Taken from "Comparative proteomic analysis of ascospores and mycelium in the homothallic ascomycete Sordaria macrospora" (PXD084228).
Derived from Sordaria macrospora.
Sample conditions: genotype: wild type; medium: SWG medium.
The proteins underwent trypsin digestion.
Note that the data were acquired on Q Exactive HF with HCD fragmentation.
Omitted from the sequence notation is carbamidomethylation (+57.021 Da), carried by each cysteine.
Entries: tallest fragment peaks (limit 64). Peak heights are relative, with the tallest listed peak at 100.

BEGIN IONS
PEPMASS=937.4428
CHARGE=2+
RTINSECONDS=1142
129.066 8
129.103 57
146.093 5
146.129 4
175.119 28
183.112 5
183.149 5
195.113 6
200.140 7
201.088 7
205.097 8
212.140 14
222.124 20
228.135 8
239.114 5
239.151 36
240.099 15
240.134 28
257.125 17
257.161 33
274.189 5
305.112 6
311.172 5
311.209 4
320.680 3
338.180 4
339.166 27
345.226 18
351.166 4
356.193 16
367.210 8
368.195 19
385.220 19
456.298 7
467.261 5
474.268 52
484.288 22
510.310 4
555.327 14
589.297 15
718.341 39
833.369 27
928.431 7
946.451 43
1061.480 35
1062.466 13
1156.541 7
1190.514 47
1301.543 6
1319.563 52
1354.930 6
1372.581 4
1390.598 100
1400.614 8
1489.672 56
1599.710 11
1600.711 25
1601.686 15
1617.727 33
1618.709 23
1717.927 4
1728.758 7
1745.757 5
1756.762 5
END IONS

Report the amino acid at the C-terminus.
R (arginine).

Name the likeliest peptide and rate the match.
KQQVAEEDIDEDEAVR - 0.99

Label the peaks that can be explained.
1390.598 is y12+ | 1489.672 is y13+ | 1319.563 is y11+ | 474.268 is y4+ | 1190.514 is y10+ | 946.451 is y8+ | 718.341 is y6+ | 239.151 is b2-H2O+ | 1061.480 is y9+ | 257.161 is b2+ | 1617.727 is y14+ | 240.134 is b2-NH3+ | 175.119 is y1+ | 833.369 is y7+ | 1600.711 is b14+ | 484.288 is b4+ | 385.220 is b3+ | 368.195 is b3-NH3+ | 345.226 is y3+ | 257.125 is internal QQ | 356.193 is internal QQV | 589.297 is y5+ | 555.327 is b5+ | 1599.710 is y14-H2O+ | 367.210 is b3-H2O+ | 1400.614 is b12+ | 228.135 is internal QV | 1728.758 is y15-NH3+ | 201.088 is internal AE | 928.431 is b8+ | 456.298 is a4+ | 1156.541 is b10+ | 200.140 is internal QV-CO | 1301.543 is y11-H2O+ | 274.189 is y2+ | 467.261 is b4-NH3+ | 1372.581 is y12-H2O+

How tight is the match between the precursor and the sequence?
Theoretical m/z 937.4423; mass error +0.5 ppm.